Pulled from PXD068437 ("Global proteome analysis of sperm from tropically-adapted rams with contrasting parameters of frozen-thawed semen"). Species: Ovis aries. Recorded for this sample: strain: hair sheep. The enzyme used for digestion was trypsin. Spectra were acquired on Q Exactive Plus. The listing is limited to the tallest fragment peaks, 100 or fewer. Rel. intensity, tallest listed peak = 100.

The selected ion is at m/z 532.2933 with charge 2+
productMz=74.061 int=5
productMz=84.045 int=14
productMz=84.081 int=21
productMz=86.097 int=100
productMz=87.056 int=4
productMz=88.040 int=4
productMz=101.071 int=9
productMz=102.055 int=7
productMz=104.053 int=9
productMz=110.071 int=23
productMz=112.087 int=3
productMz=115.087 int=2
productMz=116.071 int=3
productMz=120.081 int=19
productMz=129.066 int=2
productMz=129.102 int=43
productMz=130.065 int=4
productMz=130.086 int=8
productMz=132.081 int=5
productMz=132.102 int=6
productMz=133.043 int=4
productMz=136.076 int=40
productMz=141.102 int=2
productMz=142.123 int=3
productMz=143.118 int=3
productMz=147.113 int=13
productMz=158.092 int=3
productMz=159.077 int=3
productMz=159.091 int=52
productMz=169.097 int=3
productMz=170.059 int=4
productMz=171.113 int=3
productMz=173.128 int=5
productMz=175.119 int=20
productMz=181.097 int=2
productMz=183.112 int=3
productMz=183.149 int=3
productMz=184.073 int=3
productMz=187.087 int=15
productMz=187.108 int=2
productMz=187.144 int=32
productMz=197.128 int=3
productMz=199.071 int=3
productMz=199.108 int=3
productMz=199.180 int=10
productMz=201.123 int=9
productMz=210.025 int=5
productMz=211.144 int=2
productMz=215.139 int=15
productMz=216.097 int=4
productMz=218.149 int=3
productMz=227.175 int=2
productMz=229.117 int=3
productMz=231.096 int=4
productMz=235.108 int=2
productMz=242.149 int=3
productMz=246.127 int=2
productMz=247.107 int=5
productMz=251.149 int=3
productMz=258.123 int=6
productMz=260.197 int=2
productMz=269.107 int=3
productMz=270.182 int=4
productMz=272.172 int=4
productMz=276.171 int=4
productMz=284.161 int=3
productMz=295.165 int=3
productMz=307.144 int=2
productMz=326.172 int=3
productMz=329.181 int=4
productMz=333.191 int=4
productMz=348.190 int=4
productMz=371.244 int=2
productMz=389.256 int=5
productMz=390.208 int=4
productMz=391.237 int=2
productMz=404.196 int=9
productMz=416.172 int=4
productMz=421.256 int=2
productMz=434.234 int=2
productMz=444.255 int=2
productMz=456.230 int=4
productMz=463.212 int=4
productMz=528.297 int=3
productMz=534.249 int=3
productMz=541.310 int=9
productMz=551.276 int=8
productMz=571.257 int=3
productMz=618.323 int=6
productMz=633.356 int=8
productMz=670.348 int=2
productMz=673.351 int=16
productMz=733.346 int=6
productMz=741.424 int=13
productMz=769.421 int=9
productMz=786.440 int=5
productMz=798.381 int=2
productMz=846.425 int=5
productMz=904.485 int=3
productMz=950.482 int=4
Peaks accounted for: 132.102 (y_1) | 295.165 (y_2) | 950.482 (y_8) | 201.123 (b_2) | 670.348 (b_6) | 769.421 (b_7) | 846.425 (y_7-17) | 183.112 (b_2-18) | 173.128 (a_2) | 741.424 (a_7) | 284.161 (int. PSV) | 84.045 (E-18 immonium) | 86.097 (L/I immonium) | 102.055 (E immonium) | 112.087 (R-17 immonium) | 136.076 (Y immonium)
Peptide candidates:
#1 ISERPSVYL - outside chance, 30%
Observed mass: 1062.572 Da